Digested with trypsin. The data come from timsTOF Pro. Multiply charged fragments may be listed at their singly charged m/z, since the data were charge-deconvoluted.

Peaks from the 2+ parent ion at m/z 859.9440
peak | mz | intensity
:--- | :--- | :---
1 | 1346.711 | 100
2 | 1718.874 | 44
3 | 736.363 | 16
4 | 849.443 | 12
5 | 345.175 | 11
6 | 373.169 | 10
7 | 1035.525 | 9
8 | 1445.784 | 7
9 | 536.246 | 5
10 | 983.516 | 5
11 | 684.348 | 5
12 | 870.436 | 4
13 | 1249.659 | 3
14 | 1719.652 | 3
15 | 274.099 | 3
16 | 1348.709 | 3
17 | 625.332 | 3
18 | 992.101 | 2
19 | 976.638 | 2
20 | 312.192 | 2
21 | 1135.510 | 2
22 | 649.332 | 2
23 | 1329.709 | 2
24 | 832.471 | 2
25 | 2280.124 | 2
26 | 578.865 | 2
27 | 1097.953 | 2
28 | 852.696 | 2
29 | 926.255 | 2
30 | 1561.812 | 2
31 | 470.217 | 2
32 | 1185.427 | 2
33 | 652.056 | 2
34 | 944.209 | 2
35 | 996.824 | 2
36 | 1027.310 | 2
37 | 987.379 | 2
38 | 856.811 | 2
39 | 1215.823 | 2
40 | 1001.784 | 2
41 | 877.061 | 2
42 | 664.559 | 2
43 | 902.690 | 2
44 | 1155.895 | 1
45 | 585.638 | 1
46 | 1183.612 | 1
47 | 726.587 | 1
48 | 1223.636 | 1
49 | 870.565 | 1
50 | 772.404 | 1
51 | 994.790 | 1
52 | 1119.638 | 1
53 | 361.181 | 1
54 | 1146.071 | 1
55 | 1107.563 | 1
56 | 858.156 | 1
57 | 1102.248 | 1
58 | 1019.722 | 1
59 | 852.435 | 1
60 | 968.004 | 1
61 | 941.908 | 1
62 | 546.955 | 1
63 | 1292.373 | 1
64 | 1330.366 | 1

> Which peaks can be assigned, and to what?
536.246 -> y4+ | 649.332 -> y5+ +I | 736.363 -> y6+ +S | 849.443 -> y7+ +I | 1035.525 -> y8+ +W | 1249.659 -> y9+ +K(+86.04) | 625.332 -> y9++ | 1346.711 -> y10+ +P | 1445.784 -> y11+ +V | 274.099 -> b3+ +GTD | 373.169 -> b4+ +V | 470.217 -> b5+ +P | 684.348 -> b6+ +K(+86.04) | 870.436 -> b7+ +W | 983.516 -> b8+ +I | 1329.709 -> y10-NH3+ | 772.404 -> y12-NH3++ | 852.435 -> b7-H2O+ | 345.175 -> a4+ | 1718.874 -> precursor+ | 312.192 -> int PK(+86.04)

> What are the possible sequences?
1. GTDVPK(+86.04)WISIMTER, probability 0.90